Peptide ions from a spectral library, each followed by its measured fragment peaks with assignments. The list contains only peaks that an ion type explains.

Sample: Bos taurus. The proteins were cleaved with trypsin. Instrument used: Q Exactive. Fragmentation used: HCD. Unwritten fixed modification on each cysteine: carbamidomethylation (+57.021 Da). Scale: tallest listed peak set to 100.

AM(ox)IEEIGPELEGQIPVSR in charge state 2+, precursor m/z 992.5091
219.081	23	b2
262.151	6	y2
332.164	16	b3
372.178	11	internal IEE
458.273	67	y4
461.206	11	b4
572.235	9	b5-H2O
590.249	26	b5
703.332	12	b6
756.435	20	y7
760.359	8	b7
885.478	6	y8
1224.660	47	y11
1281.683	100	y12
1394.777	29	y13
1523.817	8	y14
Reliability: firm

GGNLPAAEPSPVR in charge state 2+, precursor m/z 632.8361
143.081	2	internal AA
173.092	10	internal AE-CO
175.119	6	y1
199.108	3	internal EP-CO
201.087	5	internal AE
227.103	8	internal EP
229.094	43	b3
240.135	3	internal PAA
314.182	21	a4
342.178	7	b4
369.179	6	internal PAAE
462.251	21	y9^2
555.326	23	y5
624.322	3	p-NH3^2
684.371	5	y6
755.405	10	y7
826.441	8	y8
923.495	100	y9
Reliability: firm

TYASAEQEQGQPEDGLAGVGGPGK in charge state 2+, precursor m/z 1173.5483
237.124	5	a2
258.107	4	internal EQ
265.116	6	b2
301.186	16	y3
336.158	4	b3
358.207	11	y4
405.175	5	b4-H2O
415.230	42	y5
423.188	4	b4
476.212	5	b5-H2O
494.223	4	b5
514.293	4	y6
571.329	18	y7
605.255	5	b6-H2O
623.267	5	b6
642.361	20	y8
751.330	5	b7
812.466	21	y10
862.362	4	b8-H2O
880.372	6	b8
927.483	11	y11
1008.423	6	b9
1048.432	4	b10-NH3
1153.582	100	y13
1175.497	6	b11-H2O
1176.498	10	b11-NH3
1193.489	10	b11
1264.610	4	y14-NH3
1338.666	22	y15
1449.682	10	y16-NH3
1466.711	7	y16
1595.761	11	y17
Reliability: firm